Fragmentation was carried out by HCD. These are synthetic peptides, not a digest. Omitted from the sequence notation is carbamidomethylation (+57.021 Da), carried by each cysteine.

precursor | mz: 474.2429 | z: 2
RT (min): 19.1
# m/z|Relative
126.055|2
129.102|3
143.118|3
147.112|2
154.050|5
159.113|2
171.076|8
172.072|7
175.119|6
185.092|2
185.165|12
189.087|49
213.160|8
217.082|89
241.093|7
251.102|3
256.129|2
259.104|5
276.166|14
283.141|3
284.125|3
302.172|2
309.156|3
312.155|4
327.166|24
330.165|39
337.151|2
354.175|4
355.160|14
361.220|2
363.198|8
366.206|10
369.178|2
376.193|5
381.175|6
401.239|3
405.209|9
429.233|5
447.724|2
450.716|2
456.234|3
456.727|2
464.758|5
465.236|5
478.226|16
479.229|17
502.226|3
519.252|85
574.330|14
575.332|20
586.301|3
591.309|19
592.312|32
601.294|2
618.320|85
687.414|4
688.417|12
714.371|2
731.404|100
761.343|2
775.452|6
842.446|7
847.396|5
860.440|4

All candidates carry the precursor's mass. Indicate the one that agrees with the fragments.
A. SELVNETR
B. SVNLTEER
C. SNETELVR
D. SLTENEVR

The answer is SELVNETR, option A. Matched b and y fragment ions: 11 for A, 2 for B, 2 for C and 3 for D.

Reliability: 0.99
Marked peaks: 731.404 (y6) | 217.082 (b2) | 618.320 (y5) | 519.252 (y4) | 189.087 (a2) | 330.165 (b3) | 276.166 (y2) | 185.165 (int LV-CO) | 366.206 (y6++) | 405.209 (y3) | 213.160 (int LV) | 175.119 (y1) | 465.236 (p-H2O++) | 429.233 (b4) | 860.440 (y7) | 312.155 (b3-H2O) | 502.226 (y4-NH3) | 401.239 (a4) | 601.294 (y5-NH3) | 302.172 (a3) | 714.371 (y6-NH3)